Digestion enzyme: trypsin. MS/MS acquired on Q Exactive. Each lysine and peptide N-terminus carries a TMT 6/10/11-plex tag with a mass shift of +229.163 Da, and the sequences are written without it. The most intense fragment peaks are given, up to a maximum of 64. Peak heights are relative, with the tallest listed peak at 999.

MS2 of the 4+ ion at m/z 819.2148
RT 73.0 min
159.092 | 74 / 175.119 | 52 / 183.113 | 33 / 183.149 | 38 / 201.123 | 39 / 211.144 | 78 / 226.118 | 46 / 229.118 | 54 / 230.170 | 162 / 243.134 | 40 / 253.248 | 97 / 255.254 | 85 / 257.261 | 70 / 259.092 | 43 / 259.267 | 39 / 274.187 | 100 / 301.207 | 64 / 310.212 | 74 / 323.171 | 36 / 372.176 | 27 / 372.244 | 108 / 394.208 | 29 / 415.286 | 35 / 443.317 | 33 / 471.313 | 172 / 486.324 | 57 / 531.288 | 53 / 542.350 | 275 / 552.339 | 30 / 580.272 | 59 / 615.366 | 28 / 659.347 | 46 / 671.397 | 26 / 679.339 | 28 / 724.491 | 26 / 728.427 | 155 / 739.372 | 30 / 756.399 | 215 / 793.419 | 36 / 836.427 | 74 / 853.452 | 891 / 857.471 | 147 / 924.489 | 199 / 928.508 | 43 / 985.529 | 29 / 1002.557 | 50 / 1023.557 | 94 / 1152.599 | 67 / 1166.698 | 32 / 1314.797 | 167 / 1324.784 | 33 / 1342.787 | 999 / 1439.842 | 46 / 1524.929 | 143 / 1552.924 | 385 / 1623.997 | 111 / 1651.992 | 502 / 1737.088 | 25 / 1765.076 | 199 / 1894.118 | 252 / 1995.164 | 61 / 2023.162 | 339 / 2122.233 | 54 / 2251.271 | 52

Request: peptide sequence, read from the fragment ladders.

From precursor m/z 819.2148 and charge 4+, the neutral mass comes to 3272.830 Da.

Reading the y ions from the C-terminus, with water plus a proton (19.018) as the start:
y1 175.119: +156.101 = R
y2 274.187: +99.068 = V
y? 531.288: +257.101 = possibly A + W, or E + Q
y? 659.347: +128.059 = Q
y? 756.399: +97.052 = P
y? 853.452: +97.053 = P
y? 924.489: +71.037 = A
y? 1023.557: +99.068 = V
y? 1152.599: +129.042 = E
Last y -> MH+ (whole peptide): 2121.24 = an unresolved gap

b series (read from the N-terminus; start 1.007, a proton):
b1 301.207: +300.200 = A with the terminal +229.16
b2 372.244: +71.037 = A
b3 471.313: +99.069 = V
b4 542.350: +71.037 = A
b5 728.427: +186.077 = W
b6 857.471: +129.044 = E
b7 928.508: +71.037 = A
b8 985.529: +57.021 = G
b9 1342.787: +357.258 = K(+229.16)
b10 1439.842: +97.055 = P
b11 1552.924: +113.082 = L/I
b12 1651.992: +99.068 = V
b13 1765.076: +113.084 = L/I
b14 1894.118: +129.042 = E
b15 2023.162: +129.044 = E
b16 2122.233: +99.071 = V
b17 2251.271: +129.038 = E

Together the steps give AAVAWEAGKPLVLEEVEVAPPQ[gap 257.101]VR, with each open stretch written as its mass. L = Leu or Ile.

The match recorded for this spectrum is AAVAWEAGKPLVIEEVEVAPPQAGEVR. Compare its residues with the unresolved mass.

257.101 = AGE (calculated 257.101)
Total: 3272.817 Da calculated, 3272.830 Da from the precursor.

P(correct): 99%
Peaks accounted for:
imm(W)	159.092
y1	175.119
int. PL-CO	183.149
int. EV-CO	201.123
int. PL	211.144
int. PQ	226.118
int. EV	229.118
cleaved tag	230.170
int. IE	243.134
int. EE	259.092
y2	274.187
b1	301.207
int. PLV	310.212
int. PPQ	323.171
int. IEE	372.176
b2	372.244
int. APPQ	394.208
int. GK	415.286
a3	443.317
b3	471.313
int. AGK	486.324
y5	531.288
b4	542.350
int. PLVIE	552.339
int. PPQAGE	580.272
int. EAGK	615.366
y6	659.347
b5	728.427
y7-NH3	739.372
y7	756.399
y8-NH3	836.427
y8	853.452
b6	857.471
y9	924.489
b7	928.508
b8	985.529
y10	1023.557
y11	1152.599
a9	1314.797
b9-H2O	1324.784
b9	1342.787
b10	1439.842
a11	1524.929
b11	1552.924
a12	1623.997
b12	1651.992
a13	1737.088
b13	1765.076
b14	1894.118
a15	1995.164
b15	2023.162
b16	2122.233
b17	2251.271